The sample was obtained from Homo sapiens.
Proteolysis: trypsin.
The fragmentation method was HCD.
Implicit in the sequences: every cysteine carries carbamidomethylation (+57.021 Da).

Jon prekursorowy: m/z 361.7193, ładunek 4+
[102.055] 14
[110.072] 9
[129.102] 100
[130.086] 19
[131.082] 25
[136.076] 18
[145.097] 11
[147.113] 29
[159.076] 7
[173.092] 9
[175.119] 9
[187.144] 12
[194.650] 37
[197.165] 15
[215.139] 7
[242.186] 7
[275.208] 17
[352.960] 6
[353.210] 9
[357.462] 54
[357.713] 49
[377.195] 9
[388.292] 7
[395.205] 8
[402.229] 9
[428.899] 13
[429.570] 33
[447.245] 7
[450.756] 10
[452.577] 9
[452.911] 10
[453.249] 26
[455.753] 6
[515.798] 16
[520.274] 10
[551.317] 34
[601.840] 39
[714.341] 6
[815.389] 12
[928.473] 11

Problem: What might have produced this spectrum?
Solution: KLTAERVEELKK, probability 99%

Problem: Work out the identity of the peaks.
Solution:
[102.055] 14 E immonium
[110.072] 9 none
[129.102] 100 y1-H2O
[130.086] 19 y1-NH3
[131.082] 25 none
[136.076] 18 none
[145.097] 11 none
[147.113] 29 y1
[159.076] 7 none
[173.092] 9 none
[175.119] 9 none
[187.144] 12 none
[194.650] 37 y3^2
[197.165] 15 none
[215.139] 7 none
[242.186] 7 b2
[275.208] 17 y2
[352.960] 6 none
[353.210] 9 none
[357.462] 54 p-NH3^4
[357.713] 49 p-NH3^4 isotope
[377.195] 9 none
[388.292] 7 y3
[395.205] 8 none
[402.229] 9 none
[428.899] 13 none
[429.570] 33 none
[447.245] 7 none
[450.756] 10 none
[452.577] 9 none
[452.911] 10 none
[453.249] 26 none
[455.753] 6 b8-NH3^2
[515.798] 16 y8^2
[520.274] 10 b9-NH3^2
[551.317] 34 y9^2
[601.840] 39 y10^2
[714.341] 6 none
[815.389] 12 none
[928.473] 11 none

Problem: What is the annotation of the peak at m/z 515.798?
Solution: Assignment for m/z 515.798: y8^2, i.e. the last 8 residues (ERVEELKK), charge 2+.